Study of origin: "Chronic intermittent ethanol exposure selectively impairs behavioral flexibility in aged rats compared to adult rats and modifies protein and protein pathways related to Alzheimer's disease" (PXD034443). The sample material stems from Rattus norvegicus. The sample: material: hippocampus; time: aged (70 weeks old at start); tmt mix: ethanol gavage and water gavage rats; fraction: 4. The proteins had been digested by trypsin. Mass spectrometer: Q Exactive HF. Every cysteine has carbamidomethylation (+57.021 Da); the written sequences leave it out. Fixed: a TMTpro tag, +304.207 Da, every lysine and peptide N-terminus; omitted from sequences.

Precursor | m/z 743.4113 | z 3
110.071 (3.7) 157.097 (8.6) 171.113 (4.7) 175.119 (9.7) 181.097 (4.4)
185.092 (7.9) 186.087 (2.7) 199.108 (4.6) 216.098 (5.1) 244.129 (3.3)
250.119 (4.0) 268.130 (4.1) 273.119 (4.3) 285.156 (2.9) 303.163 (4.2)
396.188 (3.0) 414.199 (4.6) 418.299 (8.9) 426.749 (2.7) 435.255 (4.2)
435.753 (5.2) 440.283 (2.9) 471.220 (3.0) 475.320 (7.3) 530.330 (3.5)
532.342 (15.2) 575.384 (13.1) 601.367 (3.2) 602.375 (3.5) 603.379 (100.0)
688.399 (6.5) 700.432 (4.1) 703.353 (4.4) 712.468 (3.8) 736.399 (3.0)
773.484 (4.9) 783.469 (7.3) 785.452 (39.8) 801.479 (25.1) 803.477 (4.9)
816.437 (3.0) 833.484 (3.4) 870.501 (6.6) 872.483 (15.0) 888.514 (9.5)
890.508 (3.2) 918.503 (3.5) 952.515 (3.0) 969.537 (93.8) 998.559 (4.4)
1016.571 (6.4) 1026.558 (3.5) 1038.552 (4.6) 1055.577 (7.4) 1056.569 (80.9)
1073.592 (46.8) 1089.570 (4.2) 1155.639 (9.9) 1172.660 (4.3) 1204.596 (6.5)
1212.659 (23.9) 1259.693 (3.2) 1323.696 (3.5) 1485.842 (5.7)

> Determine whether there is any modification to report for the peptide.
No reportable modification.

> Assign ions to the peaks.
175.119 [y1] | 530.330 [y4] | 601.367 [y5] | 688.399 [y6] | 785.452 [y7] | 872.483 [y8] | 969.537 [y9] | 1056.569 [y10] | 1155.639 [y11] | 1212.659 [y12] | 418.299 [b1] | 475.320 [b2] | 532.342 [b3] | 603.379 [b4] | 700.432 [b5] | 801.479 [b6] | 888.514 [b7] | 1016.571 [b8] | 1073.592 [b9] | 1172.660 [b10] | 1259.693 [b11] | 952.515 [y9-NH3] | 1038.552 [y10-H2O] | 1323.696 [y13-NH3] | 783.469 [b6-H2O] | 870.501 [b7-H2O] | 998.559 [b8-H2O] | 1055.577 [b9-H2O] | 575.384 [a4] | 773.484 [a6] | 157.097 [internal GV] | 171.113 [internal PT-CO] | 181.097 [internal PT-H2O] | 185.092 [internal SP] | 186.087 [internal QG] | 199.108 [internal PT] | 216.098 [internal SQ] | 244.129 [internal GVS] | 273.119 [internal SQG] | 285.156 [internal QGV] | 414.199 [internal PTSQ] | 471.220 [internal PTSQG]

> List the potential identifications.
  LGGAPTSQGVSPSPSAILER | confident

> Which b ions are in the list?
b1, b2, b3, b4, b5, b6, b7, b8, b9, b10 and b11.

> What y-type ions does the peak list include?
y1, y4, y5, y6, y7, y8, y9, y10, y11 and y12.

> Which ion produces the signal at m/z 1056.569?
That peak, m/z 1056.569, is y10: the last 10 residues (SPSPSAILER), charge 1+.